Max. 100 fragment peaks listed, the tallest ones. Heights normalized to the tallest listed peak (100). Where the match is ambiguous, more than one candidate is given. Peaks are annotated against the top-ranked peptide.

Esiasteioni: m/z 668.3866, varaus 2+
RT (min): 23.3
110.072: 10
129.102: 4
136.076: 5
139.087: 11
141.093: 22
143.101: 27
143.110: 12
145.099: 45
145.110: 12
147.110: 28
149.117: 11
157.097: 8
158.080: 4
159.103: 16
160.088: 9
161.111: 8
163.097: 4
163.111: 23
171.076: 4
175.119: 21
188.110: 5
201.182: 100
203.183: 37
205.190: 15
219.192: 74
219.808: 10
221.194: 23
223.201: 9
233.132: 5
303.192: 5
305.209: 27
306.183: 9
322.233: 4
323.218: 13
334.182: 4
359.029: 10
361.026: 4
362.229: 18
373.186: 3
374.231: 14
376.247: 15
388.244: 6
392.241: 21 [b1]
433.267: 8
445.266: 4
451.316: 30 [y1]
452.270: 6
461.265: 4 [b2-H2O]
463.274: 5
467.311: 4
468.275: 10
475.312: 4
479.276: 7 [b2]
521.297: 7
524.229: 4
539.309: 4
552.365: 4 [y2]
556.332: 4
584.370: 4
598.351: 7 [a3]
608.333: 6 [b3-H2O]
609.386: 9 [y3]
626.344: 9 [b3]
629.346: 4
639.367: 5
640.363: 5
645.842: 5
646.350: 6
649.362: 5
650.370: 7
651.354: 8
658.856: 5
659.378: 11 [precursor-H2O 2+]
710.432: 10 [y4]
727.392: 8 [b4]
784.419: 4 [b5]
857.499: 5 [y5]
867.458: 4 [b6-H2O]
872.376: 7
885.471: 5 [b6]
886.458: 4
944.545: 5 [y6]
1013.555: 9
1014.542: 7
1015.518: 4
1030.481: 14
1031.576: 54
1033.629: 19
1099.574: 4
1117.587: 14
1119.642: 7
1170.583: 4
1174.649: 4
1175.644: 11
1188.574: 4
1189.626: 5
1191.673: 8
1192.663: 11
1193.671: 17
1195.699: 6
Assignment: [iTRAQ8plex]-SSFTGTK[iTRAQ8plex]
ID confidence: 0.90
Runners-up: n/a
PTMs: an iTRAQ 8-plex tag on the N-terminus and an iTRAQ 8-plex tag on K7
Elemental formula: C45[13C]14H98N14[15N]2O18
Precursor mass error: -5.2 ppm
Bonds covered: 6 of 6
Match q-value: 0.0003
Observed mass: 1334.759 Da
Order not fixed by the main ion series: none

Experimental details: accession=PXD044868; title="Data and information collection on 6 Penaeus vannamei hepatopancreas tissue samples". The sample was obtained from Penaeus vannamei. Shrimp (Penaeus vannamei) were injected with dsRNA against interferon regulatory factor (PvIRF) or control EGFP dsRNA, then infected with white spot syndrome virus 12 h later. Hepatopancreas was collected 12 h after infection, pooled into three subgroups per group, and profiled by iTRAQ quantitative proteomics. Sample conditions: material: hepatopancreas; treatment: white spot syndrome virus infection; time: 12 h post infection. The enzyme used for digestion was trypsin. Note that the instrument was Q Exactive HF.